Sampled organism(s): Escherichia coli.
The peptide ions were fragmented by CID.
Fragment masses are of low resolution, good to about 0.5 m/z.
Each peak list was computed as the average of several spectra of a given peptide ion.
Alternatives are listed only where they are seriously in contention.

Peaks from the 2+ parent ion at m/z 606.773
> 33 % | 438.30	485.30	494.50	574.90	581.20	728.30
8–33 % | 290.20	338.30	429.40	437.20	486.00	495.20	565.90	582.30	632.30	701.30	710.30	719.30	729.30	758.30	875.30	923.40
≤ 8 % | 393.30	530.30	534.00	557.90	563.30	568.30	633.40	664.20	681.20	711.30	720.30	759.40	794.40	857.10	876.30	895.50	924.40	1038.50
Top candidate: Q(-17.03)LLM(+15.99)M(+15.99)SGFDR (confident, 99%)
PTMs: cyclisation to pyroglutamate on Q1, oxidation on M4 and oxidation on M5
Theoretical neutral mass: 1211.5315 Da
Intensity explained: 68%
Protein match: Aspartate--tRNA ligase (aspS, P21889)
Protein positions: 199-208
Organism: Escherichia coli
Residues whose order the peaks leave open: Q1-L2
Peak identities:
- 290.20: y2
- 437.20: y3
- 581.20: y5
- 728.30: y6
- 875.30: y7
- 438.30: y7^2
- 495.20: y8^2
- 338.30: b3
- 485.30: b4
- 632.30: b5
- 719.30: b6
- 923.40: b8
- 1038.50: b9
- 563.30: y5-18
- 710.30: y6-18
- 429.40: y7-18^2
- 701.30: b6-18
- 758.30: b7-18
- 895.50: a8
- 582.30: y5 isotope
- 633.40: b5 isotope
- 720.30: b6 isotope
- 729.30: y6 isotope
- 876.30: y7 isotope
- 924.40: b8 isotope